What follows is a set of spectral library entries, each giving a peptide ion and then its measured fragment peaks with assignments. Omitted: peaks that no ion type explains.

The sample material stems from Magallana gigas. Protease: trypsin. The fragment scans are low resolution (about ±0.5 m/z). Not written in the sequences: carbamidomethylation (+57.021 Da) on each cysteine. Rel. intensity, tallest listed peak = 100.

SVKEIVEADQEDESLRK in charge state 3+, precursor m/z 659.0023
444.30:9 (b4)
493.97:18 (y8-H2O 2+)
502.67:11 (y8 2+)
557.42:5 (b5)
560.46:5 (y9 2+)
596.04:11 (y10 2+)
597.25:100 (y15 3+)
614.49:8 (y5-H2O)
632.46:12 (y5)
638.59:5 (b6-H2O)
710.04:29 (y12 2+)
729.48:6 (y6-H2O)
747.42:8 (y6)
766.64:39 (y13 2+)
785.33:8 (b7)
822.12:19 (y14-H2O 2+)
831.13:75 (y14 2+)
895.16:50 (y15 2+)
971.47:7 (b9)
Assignment confidence: 99%